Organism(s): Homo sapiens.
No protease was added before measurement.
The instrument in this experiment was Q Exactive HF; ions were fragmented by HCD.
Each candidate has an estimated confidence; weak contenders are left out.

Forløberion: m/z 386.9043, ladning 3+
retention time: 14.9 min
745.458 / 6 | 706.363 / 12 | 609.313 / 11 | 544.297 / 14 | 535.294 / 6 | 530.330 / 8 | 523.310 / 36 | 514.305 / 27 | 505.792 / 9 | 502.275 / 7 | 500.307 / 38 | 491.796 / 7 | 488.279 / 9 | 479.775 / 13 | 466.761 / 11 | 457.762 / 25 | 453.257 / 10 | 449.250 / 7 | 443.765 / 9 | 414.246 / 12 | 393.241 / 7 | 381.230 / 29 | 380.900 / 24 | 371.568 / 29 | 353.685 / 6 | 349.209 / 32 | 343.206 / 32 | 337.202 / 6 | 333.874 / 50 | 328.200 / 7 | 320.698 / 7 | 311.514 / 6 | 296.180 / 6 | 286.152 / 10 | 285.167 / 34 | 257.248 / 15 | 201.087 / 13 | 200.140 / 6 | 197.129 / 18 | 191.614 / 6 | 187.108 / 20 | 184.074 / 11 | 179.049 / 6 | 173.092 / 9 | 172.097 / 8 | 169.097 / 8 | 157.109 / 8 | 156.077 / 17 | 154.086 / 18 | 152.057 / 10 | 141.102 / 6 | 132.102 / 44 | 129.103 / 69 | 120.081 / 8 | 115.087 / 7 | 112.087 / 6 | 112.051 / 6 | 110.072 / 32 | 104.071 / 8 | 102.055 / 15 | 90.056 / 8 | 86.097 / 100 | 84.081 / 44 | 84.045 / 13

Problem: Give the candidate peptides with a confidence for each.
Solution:
1. REKSKRELL	99%

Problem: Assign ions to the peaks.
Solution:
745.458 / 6 y6 | 706.363 / 12 unassigned | 609.313 / 11 unassigned | 544.297 / 14 unassigned | 535.294 / 6 unassigned | 530.330 / 8 y4 | 523.310 / 36 unassigned | 514.305 / 27 b8(2+) | 505.792 / 9 b8-NH3(2+) | 502.275 / 7 unassigned | 500.307 / 38 unassigned | 491.796 / 7 unassigned | 488.279 / 9 unassigned | 479.775 / 13 unassigned | 466.761 / 11 unassigned | 457.762 / 25 b7(2+) | 453.257 / 10 unassigned | 449.250 / 7 b7-NH3(2+) | 443.765 / 9 unassigned | 414.246 / 12 b3 | 393.241 / 7 b6(2+) | 381.230 / 29 precursor-NH3(3+) | 380.900 / 24 precursor-H2O(3+) | 371.568 / 29 unassigned | 353.685 / 6 unassigned | 349.209 / 32 unassigned | 343.206 / 32 unassigned | 337.202 / 6 unassigned | 333.874 / 50 unassigned | 328.200 / 7 unassigned | 320.698 / 7 unassigned | 311.514 / 6 unassigned | 296.180 / 6 unassigned | 286.152 / 10 b2 | 285.167 / 34 unassigned | 257.248 / 15 unassigned | 201.087 / 13 unassigned | 200.140 / 6 unassigned | 197.129 / 18 unassigned | 191.614 / 6 unassigned | 187.108 / 20 unassigned | 184.074 / 11 unassigned | 179.049 / 6 unassigned | 173.092 / 9 unassigned | 172.097 / 8 unassigned | 169.097 / 8 unassigned | 157.109 / 8 unassigned | 156.077 / 17 unassigned | 154.086 / 18 unassigned | 152.057 / 10 unassigned | 141.102 / 6 unassigned | 132.102 / 44 y1 | 129.103 / 69 unassigned | 120.081 / 8 unassigned | 115.087 / 7 unassigned | 112.087 / 6 imm R-NH3 | 112.051 / 6 unassigned | 110.072 / 32 unassigned | 104.071 / 8 unassigned | 102.055 / 15 imm E | 90.056 / 8 unassigned | 86.097 / 100 imm L/I | 84.081 / 44 imm K-NH3 | 84.045 / 13 imm E-H2O

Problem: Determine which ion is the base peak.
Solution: The peak at m/z 86.097 is assigned to imm L/I, which represents the immonium ion of leucine or isoleucine.

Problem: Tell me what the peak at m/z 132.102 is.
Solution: The ion y1 gives the peak at m/z 132.102; it corresponds to the last residue (L), charge 1+.

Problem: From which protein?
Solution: Enhancer of polycomb homolog 1 (EPC1, Q9H2F5), residues 254 to 262.